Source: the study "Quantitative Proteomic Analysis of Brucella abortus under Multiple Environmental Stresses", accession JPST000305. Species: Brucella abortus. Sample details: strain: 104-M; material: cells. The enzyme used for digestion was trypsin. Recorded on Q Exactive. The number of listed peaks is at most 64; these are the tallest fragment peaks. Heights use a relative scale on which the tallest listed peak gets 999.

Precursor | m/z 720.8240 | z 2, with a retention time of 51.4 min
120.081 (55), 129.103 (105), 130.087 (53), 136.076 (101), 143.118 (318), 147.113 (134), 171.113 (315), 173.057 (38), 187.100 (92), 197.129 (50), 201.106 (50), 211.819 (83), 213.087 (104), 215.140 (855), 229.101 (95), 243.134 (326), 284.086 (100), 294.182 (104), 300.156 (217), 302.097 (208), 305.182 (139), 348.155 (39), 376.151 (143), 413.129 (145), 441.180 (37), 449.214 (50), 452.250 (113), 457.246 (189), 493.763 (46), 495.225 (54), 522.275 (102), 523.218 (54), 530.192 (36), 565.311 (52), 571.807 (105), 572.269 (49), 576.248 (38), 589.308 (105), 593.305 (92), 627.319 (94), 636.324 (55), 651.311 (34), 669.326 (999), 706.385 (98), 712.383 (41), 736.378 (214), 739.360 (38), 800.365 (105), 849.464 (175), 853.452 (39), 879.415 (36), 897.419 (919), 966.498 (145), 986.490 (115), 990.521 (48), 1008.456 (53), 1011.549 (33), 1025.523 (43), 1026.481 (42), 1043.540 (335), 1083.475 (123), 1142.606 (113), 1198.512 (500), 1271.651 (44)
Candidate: LEN(deam)GEPMPDYFK (very high, 99%)
Precursor mass error: +3.9 ppm
Matched intensity: 60%
Backbone bonds with an ion: 9 of 11
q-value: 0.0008
Protein match: Fumarate hydratase class I (fumB, Q57DG1)
Location: 402-413
Organism: Brucella abortus
Measured neutral mass: 1439.633 Da
Order not shown by the fragments: L1-E2, G4-E5
Matched peaks: 120.081 is imm(F); 129.103 is y1-H2O; 130.087 is y1-NH3; 136.076 is imm(Y); 147.113 is y1; 173.057 is internal N(deam)G; 201.106 is internal PM-CO; 213.087 is internal PD; 215.140 is a2; 229.101 is internal PM; 243.134 is b2; 284.086 is internal EN(deam)G-H2O; 294.182 is y2; 302.097 is internal EN(deam)G; 376.151 is internal PDY; 441.180 is internal PMPD; 449.214 is y7(2+); 457.246 is y3; 523.218 is internal PDYF; 572.269 is y4; 651.311 is y5-H2O; 669.326 is y5; 800.365 is y6; 879.415 is y7-H2O; 897.419 is y7; 1008.456 is y8-H2O; 1083.475 is y9; 1198.512 is y10